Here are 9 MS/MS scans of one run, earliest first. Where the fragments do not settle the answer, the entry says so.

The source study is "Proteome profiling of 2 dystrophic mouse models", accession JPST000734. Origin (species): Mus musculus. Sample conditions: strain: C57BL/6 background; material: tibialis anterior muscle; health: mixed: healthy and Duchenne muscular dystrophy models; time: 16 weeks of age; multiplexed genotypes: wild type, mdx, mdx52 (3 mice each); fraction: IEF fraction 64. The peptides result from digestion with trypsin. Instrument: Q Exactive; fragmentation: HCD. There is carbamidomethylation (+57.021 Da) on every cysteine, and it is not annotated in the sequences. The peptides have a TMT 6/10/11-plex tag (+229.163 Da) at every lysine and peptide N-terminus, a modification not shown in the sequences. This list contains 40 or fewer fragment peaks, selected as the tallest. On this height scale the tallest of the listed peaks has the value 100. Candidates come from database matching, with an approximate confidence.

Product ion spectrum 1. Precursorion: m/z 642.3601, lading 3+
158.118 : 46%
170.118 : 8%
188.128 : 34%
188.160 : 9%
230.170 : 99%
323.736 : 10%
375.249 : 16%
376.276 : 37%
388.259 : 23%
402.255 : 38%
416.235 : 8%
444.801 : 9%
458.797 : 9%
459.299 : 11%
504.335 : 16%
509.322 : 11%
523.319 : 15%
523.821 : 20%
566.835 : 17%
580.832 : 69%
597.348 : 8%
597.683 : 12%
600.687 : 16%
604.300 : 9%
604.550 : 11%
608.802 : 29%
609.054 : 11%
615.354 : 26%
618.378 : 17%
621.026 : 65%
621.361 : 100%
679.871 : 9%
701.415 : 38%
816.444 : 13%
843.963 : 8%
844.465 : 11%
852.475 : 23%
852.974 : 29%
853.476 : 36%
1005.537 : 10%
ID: SKELEDM[Oxidation]NQK (near certain)
Cleavages seen: 7 of 9
From protein: Troponin I, fast skeletal muscle (Tnni2, P13412)
Residues: 90-99
Peak identities:
158.118 : 46% <n/a>
170.118 : 8% <n/a>
188.128 : 34% <n/a>
188.160 : 9% <n/a>
230.170 : 99% <cleaved tag>
323.736 : 10% <n/a>
375.249 : 16% <n/a>
376.276 : 37% <y1>
388.259 : 23% <n/a>
402.255 : 38% <b3^2>
416.235 : 8% <n/a>
444.801 : 9% <n/a>
458.797 : 9% <b4^2>
459.299 : 11% <n/a>
504.335 : 16% <y2>
509.322 : 11% <n/a>
523.319 : 15% <b5^2>
523.821 : 20% <n/a>
566.835 : 17% <n/a>
580.832 : 69% <b6^2>
597.348 : 8% <n/a>
597.683 : 12% <n/a>
600.687 : 16% <n/a>
604.300 : 9% <n/a>
604.550 : 11% <n/a>
608.802 : 29% <n/a>
609.054 : 11% <n/a>
615.354 : 26% <n/a>
618.378 : 17% <y3>
621.026 : 65% <precursor-CH4SO^3>
621.361 : 100% <precursor-CH4SO^3 M+1>
679.871 : 9% <n/a>
701.415 : 38% <y4-CH4SO>
816.444 : 13% <y5-CH4SO>
843.963 : 8% <n/a>
844.465 : 11% <n/a>
852.475 : 23% <n/a>
852.974 : 29% <n/a>
853.476 : 36% <n/a>
1005.537 : 10% <n/a>

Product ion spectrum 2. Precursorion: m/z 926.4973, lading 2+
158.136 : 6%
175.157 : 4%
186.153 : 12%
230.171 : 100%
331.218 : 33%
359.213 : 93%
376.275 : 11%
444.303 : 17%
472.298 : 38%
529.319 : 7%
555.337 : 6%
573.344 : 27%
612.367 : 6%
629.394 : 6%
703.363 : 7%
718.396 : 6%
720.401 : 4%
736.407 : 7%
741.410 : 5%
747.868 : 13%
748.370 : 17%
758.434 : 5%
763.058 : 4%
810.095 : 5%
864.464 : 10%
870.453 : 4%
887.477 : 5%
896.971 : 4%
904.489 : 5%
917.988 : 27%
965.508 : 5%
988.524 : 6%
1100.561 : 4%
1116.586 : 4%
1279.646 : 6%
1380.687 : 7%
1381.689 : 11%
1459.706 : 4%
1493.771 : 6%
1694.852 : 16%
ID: ELTYQTEED[Dehydrated]RK (very likely)
Cleavages seen: 9 of 10
Peak identities:
158.136 : 6% <n/a>
175.157 : 4% <n/a>
186.153 : 12% <n/a>
230.171 : 100% <cleaved tag>
331.218 : 33% <a1>
359.213 : 93% <b1>
376.275 : 11% <y1>
444.303 : 17% <a2>
472.298 : 38% <b2>
529.319 : 7% <n/a>
555.337 : 6% <b3-H2O>
573.344 : 27% <b3>
612.367 : 6% <y3-NH3>
629.394 : 6% <y3>
703.363 : 7% <n/a>
718.396 : 6% <b4-H2O>
720.401 : 4% <n/a>
736.407 : 7% <b4>
741.410 : 5% <y4-NH3>
747.868 : 13% <n/a>
748.370 : 17% <n/a>
758.434 : 5% <y4>
763.058 : 4% <n/a>
810.095 : 5% <n/a>
864.464 : 10% <b5>
870.453 : 4% <y5-NH3>
887.477 : 5% <y5>
896.971 : 4% <n/a>
904.489 : 5% <n/a>
917.988 : 27% <precursor-NH3^2>
965.508 : 5% <b6>
988.524 : 6% <y6>
1100.561 : 4% <n/a>
1116.586 : 4% <y7>
1279.646 : 6% <y8>
1380.687 : 7% <y9>
1381.689 : 11% <y9 M+1>
1459.706 : 4% <n/a>
1493.771 : 6% <y10>
1694.852 : 16% <n/a>

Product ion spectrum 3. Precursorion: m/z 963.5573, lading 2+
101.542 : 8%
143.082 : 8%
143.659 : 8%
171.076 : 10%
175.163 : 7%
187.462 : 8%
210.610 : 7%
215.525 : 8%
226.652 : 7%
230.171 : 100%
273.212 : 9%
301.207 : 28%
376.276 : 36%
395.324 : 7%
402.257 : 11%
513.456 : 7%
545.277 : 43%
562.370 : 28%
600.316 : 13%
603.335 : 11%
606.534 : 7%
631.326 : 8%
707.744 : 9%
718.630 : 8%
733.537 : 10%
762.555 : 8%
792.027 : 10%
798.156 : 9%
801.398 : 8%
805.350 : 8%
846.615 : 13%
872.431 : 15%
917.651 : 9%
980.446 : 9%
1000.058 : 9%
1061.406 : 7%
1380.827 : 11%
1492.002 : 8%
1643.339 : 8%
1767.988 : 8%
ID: AEDGENYAIKK as its M+1 isotope (near certain)
Cleavages seen: 6 of 10
From protein: Tubulin-specific chaperone A (Tbca, P48428)
Residues: 42-52
Peak identities:
101.542 : 8% <n/a>
143.082 : 8% <n/a>
143.659 : 8% <n/a>
171.076 : 10% <n/a>
175.163 : 7% <n/a>
187.462 : 8% <n/a>
210.610 : 7% <n/a>
215.525 : 8% <n/a>
226.652 : 7% <n/a>
230.171 : 100% <cleaved tag>
273.212 : 9% <a1>
301.207 : 28% <b1>
376.276 : 36% <y1>
395.324 : 7% <n/a>
402.257 : 11% <a2>
513.456 : 7% <n/a>
545.277 : 43% <b3>
562.370 : 28% <n/a>
600.316 : 13% <n/a>
603.335 : 11% <n/a>
606.534 : 7% <n/a>
631.326 : 8% <n/a>
707.744 : 9% <n/a>
718.630 : 8% <n/a>
733.537 : 10% <y2>
762.555 : 8% <n/a>
792.027 : 10% <n/a>
798.156 : 9% <n/a>
801.398 : 8% <n/a>
805.350 : 8% <n/a>
846.615 : 13% <y3>
872.431 : 15% <n/a>
917.651 : 9% <y4>
980.446 : 9% <n/a>
1000.058 : 9% <n/a>
1061.406 : 7% <n/a>
1380.827 : 11% <y8>
1492.002 : 8% <n/a>
1643.339 : 8% <n/a>
1767.988 : 8% <n/a>

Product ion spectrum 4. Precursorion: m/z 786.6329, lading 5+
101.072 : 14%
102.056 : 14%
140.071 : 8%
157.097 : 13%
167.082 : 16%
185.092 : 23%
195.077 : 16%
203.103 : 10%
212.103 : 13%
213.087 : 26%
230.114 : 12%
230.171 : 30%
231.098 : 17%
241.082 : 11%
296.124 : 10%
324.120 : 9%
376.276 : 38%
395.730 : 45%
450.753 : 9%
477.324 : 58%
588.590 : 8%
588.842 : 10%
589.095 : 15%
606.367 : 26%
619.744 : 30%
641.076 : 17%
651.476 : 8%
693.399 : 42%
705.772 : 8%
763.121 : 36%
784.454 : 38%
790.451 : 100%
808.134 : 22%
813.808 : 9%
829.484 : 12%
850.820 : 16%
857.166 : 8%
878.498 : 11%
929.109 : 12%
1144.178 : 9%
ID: KKKPFM[Oxidation]LDEEGDAQTEETQPSETK as its M+1 isotope (likely); else KKKP[Oxidation]FMLDEEGDAQTEETQPSETK as its M+1 isotope (long shot)
Too few site-determining ions to place the modification firmly.
From protein: Eukaryotic translation initiation factor 2 subunit 2 (Eif2s2, Q99L45)
Residues: 19-42
Peak identities for the leading candidate:
101.072 : 14% <Q immonium>
102.056 : 14% <E immonium>
140.071 : 8% <n/a>
157.097 : 13% <int PS-CO>
167.082 : 16% <int PS-H2O>
185.092 : 23% <int PS>
195.077 : 16% <n/a>
203.103 : 10% <int TE-CO>
212.103 : 13% <int QT-H2O>
213.087 : 26% <int TE-H2O>
230.114 : 12% <int QT>
230.171 : 30% <cleaved tag>
231.098 : 17% <int TE>
241.082 : 11% <n/a>
296.124 : 10% <n/a>
324.120 : 9% <n/a>
376.276 : 38% <y1>
395.730 : 45% <y5^2>
450.753 : 9% <y6-H2O^2>
477.324 : 58% <y2>
588.590 : 8% <n/a>
588.842 : 10% <n/a>
589.095 : 15% <n/a>
606.367 : 26% <y3>
619.744 : 30% <n/a>
641.076 : 17% <b8^3>
651.476 : 8% <b3^2>
693.399 : 42% <y4>
705.772 : 8% <n/a>
763.121 : 36% <n/a>
784.454 : 38% <b12^3>
790.451 : 100% <y5>
808.134 : 22% <b13^3>
813.808 : 9% <n/a>
829.484 : 12% <n/a>
850.820 : 16% <b14^3>
857.166 : 8% <n/a>
878.498 : 11% <n/a>
929.109 : 12% <n/a>
1144.178 : 9% <n/a>

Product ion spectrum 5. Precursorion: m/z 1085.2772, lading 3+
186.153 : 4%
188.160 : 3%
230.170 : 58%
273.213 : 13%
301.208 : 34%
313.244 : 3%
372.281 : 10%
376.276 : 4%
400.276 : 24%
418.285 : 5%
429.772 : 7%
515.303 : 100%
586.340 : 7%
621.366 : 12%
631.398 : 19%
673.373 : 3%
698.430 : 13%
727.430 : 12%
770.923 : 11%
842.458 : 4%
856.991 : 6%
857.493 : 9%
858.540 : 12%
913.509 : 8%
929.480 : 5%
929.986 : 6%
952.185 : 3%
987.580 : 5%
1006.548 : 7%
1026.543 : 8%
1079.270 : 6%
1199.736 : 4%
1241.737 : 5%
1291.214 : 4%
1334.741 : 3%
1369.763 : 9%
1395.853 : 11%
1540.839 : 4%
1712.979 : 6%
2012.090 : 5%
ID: AVN[Deamidated]ASGPGKPSDTSEPVLVEARPGTK as its M+1 isotope (very likely)
Cleavages seen: 13 of 25
From protein: Myomesin 2 (Myom2, Q14BI5)
Residues: 889-914
Peak identities:
186.153 : 4% <n/a>
188.160 : 3% <n/a>
230.170 : 58% <cleaved tag>
273.213 : 13% <a1>
301.208 : 34% <b1>
313.244 : 3% <n/a>
372.281 : 10% <a2>
376.276 : 4% <y1>
400.276 : 24% <b2>
418.285 : 5% <n/a>
429.772 : 7% <y6^2>
515.303 : 100% <b3>
586.340 : 7% <b4>
621.366 : 12% <b9^2>
631.398 : 19% <y4>
673.373 : 3% <b5>
698.430 : 13% <y11^2>
727.430 : 12% <n/a>
770.923 : 11% <b12^2>
842.458 : 4% <n/a>
856.991 : 6% <y14^2>
857.493 : 9% <y14^2 M+1>
858.540 : 12% <y6>
913.509 : 8% <y23^3>
929.480 : 5% <b15^2>
929.986 : 6% <b15^2 M+1>
952.185 : 3% <n/a>
987.580 : 5% <y7>
1006.548 : 7% <y17^2>
1026.543 : 8% <n/a>
1079.270 : 6% <precursor-NH3^3>
1199.736 : 4% <y9>
1241.737 : 5% <b9>
1291.214 : 4% <n/a>
1334.741 : 3% <n/a>
1369.763 : 9% <y23^2>
1395.853 : 11% <y11>
1540.839 : 4% <b12>
1712.979 : 6% <y14>
2012.090 : 5% <y17>

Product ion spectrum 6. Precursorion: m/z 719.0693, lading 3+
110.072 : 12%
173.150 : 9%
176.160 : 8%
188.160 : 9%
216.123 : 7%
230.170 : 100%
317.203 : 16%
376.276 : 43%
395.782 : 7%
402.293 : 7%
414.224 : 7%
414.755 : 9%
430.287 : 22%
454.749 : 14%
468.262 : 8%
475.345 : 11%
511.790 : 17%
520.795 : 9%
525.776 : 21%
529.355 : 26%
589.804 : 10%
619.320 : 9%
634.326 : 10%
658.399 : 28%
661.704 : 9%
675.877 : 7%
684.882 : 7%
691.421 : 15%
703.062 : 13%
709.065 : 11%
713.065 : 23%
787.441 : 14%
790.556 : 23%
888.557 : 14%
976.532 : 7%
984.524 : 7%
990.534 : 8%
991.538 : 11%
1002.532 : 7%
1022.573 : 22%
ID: SLVEESQLPDGKK plus a calcium ion in place of two protons (+37.947 Da), site not determined (very likely)
From protein: Titin (Ttn, A2ASS6)
Residues: 1805-1817
Peak identities:
110.072 : 12% <n/a>
173.150 : 9% <n/a>
176.160 : 8% <n/a>
188.160 : 9% <n/a>
216.123 : 7% <n/a>
230.170 : 100% <cleaved tag>
317.203 : 16% <b1>
376.276 : 43% <y1>
395.782 : 7% <y3^2>
402.293 : 7% <a2>
414.224 : 7% <n/a>
414.755 : 9% <n/a>
430.287 : 22% <b2>
454.749 : 14% <n/a>
468.262 : 8% <n/a>
475.345 : 11% <n/a>
511.790 : 17% <y5-H2O^2>
520.795 : 9% <y5^2>
525.776 : 21% <n/a>
529.355 : 26% <b3>
589.804 : 10% <n/a>
619.320 : 9% <n/a>
634.326 : 10% <n/a>
658.399 : 28% <b4>
661.704 : 9% <n/a>
675.877 : 7% <y8-H2O^2>
684.882 : 7% <y8^2>
691.421 : 15% <n/a>
703.062 : 13% <n/a>
709.065 : 11% <n/a>
713.065 : 23% <precursor-H2O^3>
787.441 : 14% <b5>
790.556 : 23% <y3>
888.557 : 14% <n/a>
976.532 : 7% <n/a>
984.524 : 7% <b7-H2O>
990.534 : 8% <n/a>
991.538 : 11% <n/a>
1002.532 : 7% <b7>
1022.573 : 22% <y5-H2O>

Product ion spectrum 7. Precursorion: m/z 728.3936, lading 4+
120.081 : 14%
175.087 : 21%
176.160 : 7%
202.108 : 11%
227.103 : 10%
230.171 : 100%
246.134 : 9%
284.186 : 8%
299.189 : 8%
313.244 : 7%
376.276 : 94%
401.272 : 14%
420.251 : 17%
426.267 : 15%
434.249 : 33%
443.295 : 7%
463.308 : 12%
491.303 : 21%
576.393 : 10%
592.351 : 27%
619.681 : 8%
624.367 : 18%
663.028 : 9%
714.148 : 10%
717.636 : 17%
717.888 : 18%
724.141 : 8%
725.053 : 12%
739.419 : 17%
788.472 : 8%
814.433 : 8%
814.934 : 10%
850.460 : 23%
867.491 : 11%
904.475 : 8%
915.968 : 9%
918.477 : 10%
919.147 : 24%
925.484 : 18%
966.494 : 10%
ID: GRPTPEITW[Oxidation]SKEEGEFTDK (likely)
Peak identities:
120.081 : 14% <F immonium>
175.087 : 21% <n/a>
176.160 : 7% <n/a>
202.108 : 11% <n/a>
227.103 : 10% <int PE>
230.171 : 100% <cleaved tag>
246.134 : 9% <n/a>
284.186 : 8% <n/a>
299.189 : 8% <n/a>
313.244 : 7% <n/a>
376.276 : 94% <y1>
401.272 : 14% <n/a>
420.251 : 17% <n/a>
426.267 : 15% <b2-NH3>
434.249 : 33% <b6^2>
443.295 : 7% <b2>
463.308 : 12% <n/a>
491.303 : 21% <y2>
576.393 : 10% <n/a>
592.351 : 27% <y3>
619.681 : 8% <b12^3>
624.367 : 18% <b4-NH3>
663.028 : 9% <n/a>
714.148 : 10% <n/a>
717.636 : 17% <n/a>
717.888 : 18% <n/a>
724.141 : 8% <precursor-NH3^4>
725.053 : 12% <n/a>
739.419 : 17% <y4>
788.472 : 8% <n/a>
814.433 : 8% <y10^2>
814.934 : 10% <y10^2 M+1>
850.460 : 23% <b6-NH3>
867.491 : 11% <b6>
904.475 : 8% <n/a>
915.968 : 9% <n/a>
918.477 : 10% <n/a>
919.147 : 24% <n/a>
925.484 : 18% <y6>
966.494 : 10% <n/a>

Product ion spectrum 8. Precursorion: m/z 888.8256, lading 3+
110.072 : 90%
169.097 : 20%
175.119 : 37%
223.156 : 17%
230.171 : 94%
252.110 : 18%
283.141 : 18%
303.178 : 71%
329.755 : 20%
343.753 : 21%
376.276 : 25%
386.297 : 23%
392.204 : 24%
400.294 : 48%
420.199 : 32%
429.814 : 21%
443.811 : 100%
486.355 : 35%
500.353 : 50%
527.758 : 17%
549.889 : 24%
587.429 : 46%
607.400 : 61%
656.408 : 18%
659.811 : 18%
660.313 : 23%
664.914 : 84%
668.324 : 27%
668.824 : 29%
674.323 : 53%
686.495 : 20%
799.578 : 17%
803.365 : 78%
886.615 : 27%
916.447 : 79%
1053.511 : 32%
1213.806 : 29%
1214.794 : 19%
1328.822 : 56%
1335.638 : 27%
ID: KVLSLVDDPANHIENQEQR as its M+1 isotope (near certain)
Cleavages seen: 14 of 18
From protein: Large ribosomal subunit protein mL37 (Mrpl37, Q921S7)
Residues: 135-153
Peak identities:
110.072 : 90% <H immonium>
169.097 : 20% <int PA>
175.119 : 37% <y1>
223.156 : 17% <n/a>
230.171 : 94% <cleaved tag>
252.110 : 18% <int NH>
283.141 : 18% <int PAN>
303.178 : 71% <y2>
329.755 : 20% <n/a>
343.753 : 21% <b2^2>
376.276 : 25% <n/a>
386.297 : 23% <n/a>
392.204 : 24% <n/a>
400.294 : 48% <b3^2>
420.199 : 32% <int PANH>
429.814 : 21% <n/a>
443.811 : 100% <b4^2>
486.355 : 35% <n/a>
500.353 : 50% <b5^2>
527.758 : 17% <n/a>
549.889 : 24% <b6^2>
587.429 : 46% <b1>
607.400 : 61% <b7^2>
656.408 : 18% <n/a>
659.811 : 18% <y11-NH3^2>
660.313 : 23% <y11-NH3^2 M+1>
664.914 : 84% <b8^2>
668.324 : 27% <y11^2>
668.824 : 29% <y11^2 M+1>
674.323 : 53% <y5>
686.495 : 20% <b2>
799.578 : 17% <b3>
803.365 : 78% <y6>
886.615 : 27% <b4>
916.447 : 79% <y7>
1053.511 : 32% <y8>
1213.806 : 29% <n/a>
1214.794 : 19% <n/a>
1328.822 : 56% <b8>
1335.638 : 27% <y11>

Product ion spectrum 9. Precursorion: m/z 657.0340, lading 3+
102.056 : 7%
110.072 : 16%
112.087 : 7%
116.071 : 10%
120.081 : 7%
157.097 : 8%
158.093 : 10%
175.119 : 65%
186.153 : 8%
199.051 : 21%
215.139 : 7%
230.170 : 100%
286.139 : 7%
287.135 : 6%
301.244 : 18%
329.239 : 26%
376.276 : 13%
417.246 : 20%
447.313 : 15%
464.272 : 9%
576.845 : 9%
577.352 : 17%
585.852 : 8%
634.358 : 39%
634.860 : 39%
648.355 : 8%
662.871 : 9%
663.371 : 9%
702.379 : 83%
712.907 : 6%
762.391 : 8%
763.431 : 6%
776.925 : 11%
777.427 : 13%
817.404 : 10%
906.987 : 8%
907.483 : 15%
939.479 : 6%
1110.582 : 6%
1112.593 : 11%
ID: VTW[Dioxidation]FKDGVEIER (very likely)
Cleavages seen: 7 of 11
From protein: Titin (Ttn, A2ASS6)
Residues: 29779-29790
Peak identities:
102.056 : 7% <E immonium>
110.072 : 16% <n/a>
112.087 : 7% <R-NH3 immonium>
116.071 : 10% <n/a>
120.081 : 7% <F immonium>
157.097 : 8% <int GV>
158.093 : 10% <y1-NH3>
175.119 : 65% <y1>
186.153 : 8% <n/a>
199.051 : 21% <n/a>
215.139 : 7% <n/a>
230.170 : 100% <cleaved tag>
286.139 : 7% <int GVE>
287.135 : 6% <y2-NH3>
301.244 : 18% <a1>
329.239 : 26% <b1>
376.276 : 13% <n/a>
417.246 : 20% <y3>
447.313 : 15% <n/a>
464.272 : 9% <n/a>
576.845 : 9% <b5^2>
577.352 : 17% <n/a>
585.852 : 8% <n/a>
634.358 : 39% <b6^2>
634.860 : 39% <b6^2 M+1>
648.355 : 8% <b3>
662.871 : 9% <b7^2>
663.371 : 9% <b7^2 M+1>
702.379 : 83% <y6>
712.907 : 6% <n/a>
762.391 : 8% <n/a>
763.431 : 6% <n/a>
776.925 : 11% <b9^2>
777.427 : 13% <b9^2 M+1>
817.404 : 10% <y7>
906.987 : 8% <n/a>
907.483 : 15% <n/a>
939.479 : 6% <n/a>
1110.582 : 6% <n/a>
1112.593 : 11% <n/a>